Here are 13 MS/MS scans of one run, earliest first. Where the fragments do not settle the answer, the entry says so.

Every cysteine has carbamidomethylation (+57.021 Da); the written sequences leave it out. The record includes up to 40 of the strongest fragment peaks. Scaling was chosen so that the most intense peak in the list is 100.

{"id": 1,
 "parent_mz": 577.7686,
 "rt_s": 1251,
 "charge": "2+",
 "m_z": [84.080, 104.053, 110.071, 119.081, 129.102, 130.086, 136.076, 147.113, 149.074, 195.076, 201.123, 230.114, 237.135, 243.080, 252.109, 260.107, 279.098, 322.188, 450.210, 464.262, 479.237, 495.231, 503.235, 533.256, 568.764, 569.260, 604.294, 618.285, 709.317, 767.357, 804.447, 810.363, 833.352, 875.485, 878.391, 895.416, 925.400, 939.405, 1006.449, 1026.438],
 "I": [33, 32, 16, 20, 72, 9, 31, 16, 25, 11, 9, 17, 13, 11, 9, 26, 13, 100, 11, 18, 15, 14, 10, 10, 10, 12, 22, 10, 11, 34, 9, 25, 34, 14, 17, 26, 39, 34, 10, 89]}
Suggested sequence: KSETE[Methyl]EDFR
Confidence: 0.40
Alternative assignments: KSETEE[Methyl]DFR (0.40); KSETEED[Methyl]FR (0.10)
The fragments leave the site open.
Observed mass: 1153.523 Da
Peak identities, taking the likeliest candidate: 322.188 is y2, 709.317 is y5, 810.363 is y6, 939.405 is y7, 1026.438 is y8, 833.352 is b7, 568.764 is precursor-H2O 2+, 569.260 is precursor-NH3 2+, 84.080 is immonium K-NH3

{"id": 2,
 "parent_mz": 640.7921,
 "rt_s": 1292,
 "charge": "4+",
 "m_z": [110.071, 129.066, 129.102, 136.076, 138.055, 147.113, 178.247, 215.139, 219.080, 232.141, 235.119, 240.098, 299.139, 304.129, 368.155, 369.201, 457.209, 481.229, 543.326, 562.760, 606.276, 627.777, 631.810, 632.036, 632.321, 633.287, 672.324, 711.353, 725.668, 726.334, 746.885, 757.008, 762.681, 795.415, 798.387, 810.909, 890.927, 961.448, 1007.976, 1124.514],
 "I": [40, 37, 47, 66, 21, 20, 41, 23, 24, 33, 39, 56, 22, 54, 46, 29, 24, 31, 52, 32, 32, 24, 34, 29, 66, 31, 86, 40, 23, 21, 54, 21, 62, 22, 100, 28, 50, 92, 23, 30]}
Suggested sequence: EQQCPHCGAPLHN[Deamidated]DKDEPTIGR
Confidence: 0.70
Alternative assignments: EQQCPHCGAPLHNDKDEPTIGR with an M+1 precursor (0.15)
A deamidated peptide is hard to tell from a heavier isotope of the unmodified one.
Observed mass: 2559.139 Da
Peak identities, taking the likeliest candidate: 232.141 is y2, 543.326 is y5, 746.885 is y13 2+, 810.909 is y15 2+, 890.927 is y16 2+, 1007.976 is y18 2+, 672.324 is y18 3+, 725.668 is y19 3+, 633.287 is y11-NH3 2+, 240.098 is b2-H2O, 368.155 is b3-H2O, 110.071 is immonium H

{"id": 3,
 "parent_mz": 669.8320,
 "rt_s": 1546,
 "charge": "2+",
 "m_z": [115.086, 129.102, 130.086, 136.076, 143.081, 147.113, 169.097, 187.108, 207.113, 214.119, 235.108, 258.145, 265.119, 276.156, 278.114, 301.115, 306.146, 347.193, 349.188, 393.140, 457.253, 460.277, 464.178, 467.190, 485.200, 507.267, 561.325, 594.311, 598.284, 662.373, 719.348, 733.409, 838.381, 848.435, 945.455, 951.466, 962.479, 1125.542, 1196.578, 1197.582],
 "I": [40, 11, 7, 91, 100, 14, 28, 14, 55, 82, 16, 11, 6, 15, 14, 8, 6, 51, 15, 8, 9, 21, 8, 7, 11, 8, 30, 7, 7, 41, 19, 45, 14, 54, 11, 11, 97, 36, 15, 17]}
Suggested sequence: AAAYNDATTIAEK
Confidence: 0.99
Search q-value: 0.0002 | Observed mass: 1337.649 Da | Peptide ends: one end was not made by the enzyme
Peak identities: 147.113 is y1, 276.156 is y2, 347.193 is y3, 460.277 is y4, 561.325 is y5, 662.373 is y6, 733.409 is y7, 848.435 is y8, 962.479 is y9, 1125.542 is y10, 1196.578 is y11, 143.081 is b2, 214.119 is b3, 129.102 is y1-H2O, 130.086 is y1-NH3, 258.145 is y2-H2O, 945.455 is y9-NH3, 115.086 is a2, 207.113 is internal AY-CO, 235.108 is internal AY, 278.114 is internal YN, 301.115 is internal NDA, 306.146 is internal AAY, 393.140 is internal YND, 464.178 is internal AYND, 136.076 is immonium Y, 1197.582 is y11 13C

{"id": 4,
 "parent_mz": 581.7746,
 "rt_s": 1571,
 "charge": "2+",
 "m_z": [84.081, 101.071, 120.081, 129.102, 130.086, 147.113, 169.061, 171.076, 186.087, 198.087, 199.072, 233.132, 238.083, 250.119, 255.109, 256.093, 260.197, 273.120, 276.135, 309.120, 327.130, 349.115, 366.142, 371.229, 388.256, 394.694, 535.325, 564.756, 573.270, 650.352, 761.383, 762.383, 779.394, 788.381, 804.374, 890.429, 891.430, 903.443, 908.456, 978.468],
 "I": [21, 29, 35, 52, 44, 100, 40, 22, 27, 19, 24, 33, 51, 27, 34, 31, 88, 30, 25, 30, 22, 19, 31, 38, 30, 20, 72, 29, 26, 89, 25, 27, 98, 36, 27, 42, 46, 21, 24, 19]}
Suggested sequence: GQSQ[Ammonia-loss]EDFQLK
Confidence: 0.70
Observed mass: 1161.535 Da
Peak identities: 147.113 is y1, 260.197 is y2, 388.256 is y3, 535.325 is y4, 650.352 is y5, 779.394 is y6, 890.429 is y7, 186.087 is b2, 273.120 is b3, 129.102 is y1-H2O, 130.086 is y1-NH3, 371.229 is y3-NH3, 761.383 is y6-H2O, 169.061 is b2-NH3, 255.109 is b3-H2O, 256.093 is b3-NH3, 366.142 is b4-H2O, 171.076 is internal SQ[Ammonia-loss]-CO, 199.072 is internal SQ[Ammonia-loss], 276.135 is internal FQ, 309.120 is internal QSQ[Ammonia-loss]-H2O, 327.130 is internal QSQ[Ammonia-loss], 84.081 is immonium K-NH3, 101.071 is immonium Q, 120.081 is immonium F, 891.430 is y7 13C

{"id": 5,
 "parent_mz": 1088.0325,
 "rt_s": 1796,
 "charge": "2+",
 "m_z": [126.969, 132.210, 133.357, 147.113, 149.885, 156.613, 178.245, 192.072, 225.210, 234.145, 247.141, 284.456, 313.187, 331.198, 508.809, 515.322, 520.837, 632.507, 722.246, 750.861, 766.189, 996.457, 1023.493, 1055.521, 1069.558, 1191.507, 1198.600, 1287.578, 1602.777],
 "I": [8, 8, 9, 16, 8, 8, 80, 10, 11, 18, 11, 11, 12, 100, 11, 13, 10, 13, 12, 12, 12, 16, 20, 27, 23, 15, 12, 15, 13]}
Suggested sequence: AM[Oxidation]AEAGVHNVQYVGTDALPSK with an M+1 precursor
Confidence: 0.85
Alternative assignments: AMAEAGVH[Oxidation]NVQYVGTDALPSK with an M+1 precursor (0.05)
The fragments leave the site open.
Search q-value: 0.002 | Observed mass: 2174.050 Da (M+1 peak)
Peak identities, taking the likeliest candidate: 147.113 is y1, 234.145 is y2, 331.198 is y3, 515.322 is y5, 996.457 is b10, 1287.578 is b12, 313.187 is y3-H2O

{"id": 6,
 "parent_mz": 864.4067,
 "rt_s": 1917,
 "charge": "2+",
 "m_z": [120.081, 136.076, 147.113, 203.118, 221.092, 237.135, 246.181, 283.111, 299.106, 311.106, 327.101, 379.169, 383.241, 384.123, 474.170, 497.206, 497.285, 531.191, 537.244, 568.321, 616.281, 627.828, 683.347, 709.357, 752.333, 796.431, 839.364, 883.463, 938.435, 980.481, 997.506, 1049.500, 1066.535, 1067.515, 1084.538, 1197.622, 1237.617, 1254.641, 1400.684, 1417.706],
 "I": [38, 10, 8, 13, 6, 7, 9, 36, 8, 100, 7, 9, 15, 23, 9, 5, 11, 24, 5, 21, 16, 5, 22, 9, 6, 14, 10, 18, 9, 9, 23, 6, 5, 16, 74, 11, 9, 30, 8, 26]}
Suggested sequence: FM[Dioxidation]YGLSNSLDANHVK
Confidence: 0.90
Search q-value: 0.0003 | Observed mass: 1726.799 Da
Peak identities: 147.113 is y1, 246.181 is y2, 383.241 is y3, 497.285 is y4, 568.321 is y5, 683.347 is y6, 796.431 is y7, 883.463 is y8, 997.506 is y9, 1084.538 is y10, 1197.622 is y11, 1254.641 is y12, 627.828 is y12 2+, 1417.706 is y13, 709.357 is y13 2+, 311.106 is b2, 474.170 is b3, 531.191 is b4, 980.481 is y9-NH3, 1066.535 is y10-H2O, 1067.515 is y10-NH3, 1237.617 is y12-NH3, 1400.684 is y13-NH3, 283.111 is a2, 221.092 is internal YG, 237.135 is internal HV, 299.106 is internal M[Dioxidation]Y-CO, 327.101 is internal M[Dioxidation]Y, 384.123 is internal M[Dioxidation]YG, 497.206 is internal M[Dioxidation]YGL, 120.081 is immonium F, 136.076 is immonium Y

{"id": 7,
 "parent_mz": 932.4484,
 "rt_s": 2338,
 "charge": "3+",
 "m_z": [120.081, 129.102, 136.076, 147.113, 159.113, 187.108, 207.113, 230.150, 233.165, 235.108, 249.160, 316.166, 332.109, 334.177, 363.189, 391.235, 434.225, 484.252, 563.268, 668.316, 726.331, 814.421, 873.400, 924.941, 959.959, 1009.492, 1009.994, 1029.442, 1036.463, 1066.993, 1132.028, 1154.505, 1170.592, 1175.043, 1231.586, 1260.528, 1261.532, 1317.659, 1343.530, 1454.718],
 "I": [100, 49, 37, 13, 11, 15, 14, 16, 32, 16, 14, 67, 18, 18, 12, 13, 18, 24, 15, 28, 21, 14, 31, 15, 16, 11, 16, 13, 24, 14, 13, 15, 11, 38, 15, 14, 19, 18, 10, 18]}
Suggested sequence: VSFISEDVATEYHFENIKW[Oxidation]HEAK
Confidence: 0.70
Observed mass: 2794.323 Da
Peak identities: 147.113 is y1, 484.252 is y4, 814.421 is y6, 1170.592 is y9, 1317.659 is y10, 1454.718 is y11, 959.959 is y15 2+, 1009.492 is y16 2+, 1175.043 is y19 2+, 1231.586 is y20 2+, 187.108 is b2, 334.177 is b3, 129.102 is y1-H2O, 668.316 is y5-H2O, 316.166 is b3-H2O, 159.113 is a2, 207.113 is internal SF-CO, 235.108 is internal SF, 332.109 is internal SED, 120.081 is immonium F, 136.076 is immonium Y, 1009.994 is y16 2+ 13C

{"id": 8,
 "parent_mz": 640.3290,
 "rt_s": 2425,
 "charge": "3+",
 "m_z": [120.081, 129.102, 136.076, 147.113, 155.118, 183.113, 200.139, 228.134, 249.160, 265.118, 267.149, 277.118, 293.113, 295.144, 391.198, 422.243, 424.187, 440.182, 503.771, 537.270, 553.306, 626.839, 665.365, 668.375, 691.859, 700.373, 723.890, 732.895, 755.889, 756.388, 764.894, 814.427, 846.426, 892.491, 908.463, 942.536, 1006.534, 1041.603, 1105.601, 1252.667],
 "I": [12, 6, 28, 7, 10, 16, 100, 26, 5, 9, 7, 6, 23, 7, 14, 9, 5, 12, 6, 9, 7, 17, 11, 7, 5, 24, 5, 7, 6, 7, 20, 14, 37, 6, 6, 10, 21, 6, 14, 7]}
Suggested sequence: unassigned
Observed mass: 1917.965 Da

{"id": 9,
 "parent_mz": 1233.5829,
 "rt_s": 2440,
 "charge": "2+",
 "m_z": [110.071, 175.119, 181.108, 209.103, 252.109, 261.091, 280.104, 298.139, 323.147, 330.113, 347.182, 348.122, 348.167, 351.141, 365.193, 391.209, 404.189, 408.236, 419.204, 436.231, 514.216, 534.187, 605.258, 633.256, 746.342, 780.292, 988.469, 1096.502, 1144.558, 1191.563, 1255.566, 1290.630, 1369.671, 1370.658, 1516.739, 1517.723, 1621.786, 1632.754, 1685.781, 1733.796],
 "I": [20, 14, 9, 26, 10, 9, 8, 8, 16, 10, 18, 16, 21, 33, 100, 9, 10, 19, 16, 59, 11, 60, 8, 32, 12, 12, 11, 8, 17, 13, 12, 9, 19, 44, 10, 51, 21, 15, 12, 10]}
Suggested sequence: LNHAPEATDFPEGVIELNN[Deamidated]NDR
Confidence: 0.80
Alternative assignments: LNHAPEATDFPEGVIELN[Deamidated]NNDR (0.20)
The fragments leave the site open.
Observed mass: 2465.151 Da
Peak identities, taking the likeliest candidate: 175.119 is y1, 404.189 is y3, 633.256 is y5, 746.342 is y6, 988.469 is y8, 1144.558 is y10, 1370.658 is y12, 1517.723 is y13, 1632.754 is y14, 1733.796 is y15, 365.193 is b3, 436.231 is b4, 1096.502 is b10, 347.182 is b3-H2O, 348.167 is b3-NH3, 419.204 is b4-NH3, 408.236 is a4, 181.108 is internal HA-CO, 209.103 is internal HA, 252.109 is internal NH, 298.139 is internal APE, 323.147 is internal NHA, 514.216 is internal PEATD, 110.071 is immonium H

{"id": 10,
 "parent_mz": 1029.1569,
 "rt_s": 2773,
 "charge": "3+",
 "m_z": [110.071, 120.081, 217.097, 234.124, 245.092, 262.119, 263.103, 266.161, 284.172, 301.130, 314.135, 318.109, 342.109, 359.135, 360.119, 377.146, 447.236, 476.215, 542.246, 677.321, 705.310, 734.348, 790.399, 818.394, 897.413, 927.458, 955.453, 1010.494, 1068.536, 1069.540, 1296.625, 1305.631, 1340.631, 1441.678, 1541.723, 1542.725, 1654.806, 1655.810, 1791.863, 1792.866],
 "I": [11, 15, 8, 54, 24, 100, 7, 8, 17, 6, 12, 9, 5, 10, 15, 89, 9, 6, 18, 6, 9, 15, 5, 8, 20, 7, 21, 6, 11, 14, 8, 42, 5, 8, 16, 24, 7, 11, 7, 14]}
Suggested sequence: NFDVPTDLDYLHITTN[Deamidated]NTIYGTEYHK
Confidence: 0.40
Alternative assignments: NFDVPTDLDYLHITTNN[Deamidated]TIYGTEYHK (0.30); NFDVPTDLDYLHITTNNTIYGTEYHK with an M+1 precursor (0.20)
Observed mass: 3084.449 Da
Peak identities, taking the likeliest candidate: 284.172 is y2, 447.236 is y3, 677.321 is y5, 734.348 is y6, 897.413 is y7, 1010.494 is y8, 1441.678 is y12, 1542.725 is y13, 1655.810 is y14, 1792.866 is y15, 1305.631 is y22 2+, 262.119 is b2, 377.146 is b3, 476.215 is b4, 266.161 is y2-H2O, 1296.625 is y22-H2O 2+, 245.092 is b2-NH3, 359.135 is b3-H2O, 360.119 is b3-NH3, 234.124 is a2, 263.103 is internal FD, 301.130 is internal YH, 314.135 is internal PTD, 542.246 is internal PTDLD, 705.310 is internal PTDLDY, 110.071 is immonium H, 120.081 is immonium F

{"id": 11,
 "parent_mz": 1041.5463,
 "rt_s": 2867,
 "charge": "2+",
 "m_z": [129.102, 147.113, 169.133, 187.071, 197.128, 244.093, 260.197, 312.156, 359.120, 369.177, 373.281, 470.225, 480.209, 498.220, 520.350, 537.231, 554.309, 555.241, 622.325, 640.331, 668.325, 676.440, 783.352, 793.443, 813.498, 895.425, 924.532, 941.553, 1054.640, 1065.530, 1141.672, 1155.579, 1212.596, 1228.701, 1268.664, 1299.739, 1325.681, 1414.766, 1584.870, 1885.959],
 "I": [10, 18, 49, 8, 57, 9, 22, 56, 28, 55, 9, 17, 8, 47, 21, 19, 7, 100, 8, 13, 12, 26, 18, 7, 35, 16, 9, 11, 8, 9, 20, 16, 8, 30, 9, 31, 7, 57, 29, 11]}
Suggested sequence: [Delta:H(2)C(2)]-VADGEGIDASSLQHGVFIIK
Confidence: 0.90
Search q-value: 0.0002 | Observed mass: 2081.078 Da
Peak identities: 147.113 is y1, 260.197 is y2, 373.281 is y3, 520.350 is y4, 676.440 is y6, 813.498 is y7, 941.553 is y8, 1054.640 is y9, 1141.672 is y10, 1228.701 is y11, 1299.739 is y12, 1414.766 is y13, 1584.870 is y15, 1885.959 is y18, 197.128 is b2, 312.156 is b3, 369.177 is b4, 498.220 is b5, 555.241 is b6, 668.325 is b7, 783.352 is b8, 129.102 is y1-H2O, 924.532 is y8-NH3, 480.209 is b5-H2O, 537.231 is b6-H2O, 169.133 is a2, 470.225 is a5, 640.331 is a7, 187.071 is internal AD, 244.093 is internal ADG, 359.120 is internal DGEG

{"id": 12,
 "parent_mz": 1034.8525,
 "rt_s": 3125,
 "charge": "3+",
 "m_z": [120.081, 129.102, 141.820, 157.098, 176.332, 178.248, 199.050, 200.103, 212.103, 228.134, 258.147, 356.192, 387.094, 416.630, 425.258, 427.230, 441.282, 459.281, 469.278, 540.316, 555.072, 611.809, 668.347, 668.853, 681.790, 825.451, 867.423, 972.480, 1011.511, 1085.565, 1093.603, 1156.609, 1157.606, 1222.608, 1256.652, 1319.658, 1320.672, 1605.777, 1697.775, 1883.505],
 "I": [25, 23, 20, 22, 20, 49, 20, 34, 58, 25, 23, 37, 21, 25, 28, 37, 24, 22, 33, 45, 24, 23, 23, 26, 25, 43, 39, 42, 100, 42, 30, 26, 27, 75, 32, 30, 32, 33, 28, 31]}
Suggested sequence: GVAQIKPDSDPNIVSDFYAIM[Oxidation]GDILHE[Methyl]K
Confidence: 0.80
Observed mass: 3101.536 Da
Peak identities: 427.230 is y3, 540.316 is y4, 825.451 is y7, 972.480 is y8, 1085.565 is y9, 1156.609 is y10, 1319.658 is y11, 157.098 is b2, 228.134 is b3, 356.192 is b4, 469.278 is b5, 1011.511 is b10, 1222.608 is b12, 611.809 is b12 2+, 668.347 is b13 2+, 129.102 is a2, 441.282 is a5, 200.103 is internal AQ, 212.103 is internal PN, 120.081 is immonium F, 668.853 is b13 2+ 13C, 1157.606 is y10 13C, 1320.672 is y11 13C

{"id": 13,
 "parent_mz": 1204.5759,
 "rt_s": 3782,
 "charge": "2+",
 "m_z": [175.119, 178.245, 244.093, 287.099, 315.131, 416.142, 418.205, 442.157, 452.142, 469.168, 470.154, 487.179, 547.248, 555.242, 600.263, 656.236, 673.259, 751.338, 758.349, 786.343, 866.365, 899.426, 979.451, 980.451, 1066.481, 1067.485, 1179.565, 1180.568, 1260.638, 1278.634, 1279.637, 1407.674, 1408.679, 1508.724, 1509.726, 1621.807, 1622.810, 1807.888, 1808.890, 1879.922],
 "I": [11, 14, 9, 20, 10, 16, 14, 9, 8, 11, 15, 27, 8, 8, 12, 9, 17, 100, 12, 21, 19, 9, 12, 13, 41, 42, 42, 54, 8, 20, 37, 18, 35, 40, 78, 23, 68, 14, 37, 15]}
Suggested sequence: IN[Deamidated]GNEAWLTEVLSLDGFENER with an M+1 precursor
Confidence: 0.80
Alternative assignments: INGN[Deamidated]EAWLTEVLSLDGFENER with an M+1 precursor (0.10)
Observed mass: 2407.137 Da (M+1 peak)
Peak identities, taking the likeliest candidate: 175.119 is y1, 418.205 is y3, 547.248 is y4, 751.338 is y6, 866.365 is y7, 979.451 is y8, 1066.481 is y9, 1179.565 is y10, 1278.634 is y11, 1407.674 is y12, 1508.724 is y13, 1621.807 is y14, 1807.888 is y15, 600.263 is b6, 786.343 is b7, 899.426 is b8, 758.349 is a7, 244.093 is internal NE, 287.099 is internal N[Deamidated]GN, 315.131 is internal NEA, 416.142 is internal N[Deamidated]GNE, 980.451 is y8 13C, 1067.485 is y9 13C, 1180.568 is y10 13C, 1279.637 is y11 13C, 1408.679 is y12 13C, 1509.726 is y13 13C, 1622.810 is y14 13C, 1808.890 is y15 13C

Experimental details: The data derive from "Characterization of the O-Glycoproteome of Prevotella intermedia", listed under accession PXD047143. Sample origin: Prevotella intermedia ATCC 25611 = DSM 20706. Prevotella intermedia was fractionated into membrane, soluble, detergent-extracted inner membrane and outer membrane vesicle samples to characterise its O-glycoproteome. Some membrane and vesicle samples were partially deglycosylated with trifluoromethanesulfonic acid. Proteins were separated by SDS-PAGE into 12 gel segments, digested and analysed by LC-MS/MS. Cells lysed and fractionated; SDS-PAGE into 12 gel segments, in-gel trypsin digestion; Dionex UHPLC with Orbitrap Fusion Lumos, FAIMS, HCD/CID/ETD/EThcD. Experimental condition: strain: ATCC 25611. Cleavage enzyme: trypsin. The instrument was Orbitrap Fusion Lumos.